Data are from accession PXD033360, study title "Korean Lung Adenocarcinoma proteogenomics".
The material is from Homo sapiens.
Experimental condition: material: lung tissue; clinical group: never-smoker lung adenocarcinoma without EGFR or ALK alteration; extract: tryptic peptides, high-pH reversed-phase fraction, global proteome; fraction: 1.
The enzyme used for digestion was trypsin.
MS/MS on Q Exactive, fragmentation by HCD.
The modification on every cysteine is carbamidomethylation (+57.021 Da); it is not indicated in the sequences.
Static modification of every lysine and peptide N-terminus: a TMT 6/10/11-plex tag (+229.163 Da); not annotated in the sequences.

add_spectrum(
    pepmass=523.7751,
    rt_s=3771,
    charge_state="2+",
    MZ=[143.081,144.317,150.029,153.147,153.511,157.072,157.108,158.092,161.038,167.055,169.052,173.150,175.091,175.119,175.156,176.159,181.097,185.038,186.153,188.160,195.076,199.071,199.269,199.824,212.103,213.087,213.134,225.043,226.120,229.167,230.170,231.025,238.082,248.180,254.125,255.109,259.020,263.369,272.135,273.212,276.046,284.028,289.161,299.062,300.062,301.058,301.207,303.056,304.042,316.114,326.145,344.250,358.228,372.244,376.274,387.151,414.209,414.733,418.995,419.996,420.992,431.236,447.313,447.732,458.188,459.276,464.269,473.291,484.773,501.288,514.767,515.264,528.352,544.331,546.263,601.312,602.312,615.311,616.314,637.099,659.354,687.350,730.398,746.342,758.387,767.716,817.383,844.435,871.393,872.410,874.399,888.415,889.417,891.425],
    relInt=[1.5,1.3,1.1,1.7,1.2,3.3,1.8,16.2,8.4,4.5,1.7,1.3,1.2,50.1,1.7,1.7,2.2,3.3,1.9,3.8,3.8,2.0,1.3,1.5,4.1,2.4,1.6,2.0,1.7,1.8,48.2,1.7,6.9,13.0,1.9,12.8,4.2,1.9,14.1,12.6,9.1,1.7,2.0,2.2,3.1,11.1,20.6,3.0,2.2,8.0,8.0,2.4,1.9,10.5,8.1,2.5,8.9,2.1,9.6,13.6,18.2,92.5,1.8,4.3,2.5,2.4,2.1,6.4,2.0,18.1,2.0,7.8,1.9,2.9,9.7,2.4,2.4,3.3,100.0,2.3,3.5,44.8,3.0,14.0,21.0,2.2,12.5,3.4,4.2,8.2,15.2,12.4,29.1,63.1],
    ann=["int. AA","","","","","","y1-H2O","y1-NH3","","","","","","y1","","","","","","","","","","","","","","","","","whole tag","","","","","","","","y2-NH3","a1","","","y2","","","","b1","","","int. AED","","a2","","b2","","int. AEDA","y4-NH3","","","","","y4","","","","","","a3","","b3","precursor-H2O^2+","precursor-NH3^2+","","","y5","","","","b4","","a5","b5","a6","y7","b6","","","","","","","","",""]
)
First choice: AAEDAANR, probability 0.99
Elemental formula: C39[13C]4H72N13[15N]O16; Error: +0.1 ppm; Backbone bonds with an ion: 7 of 7; Residues the ladder does not order: none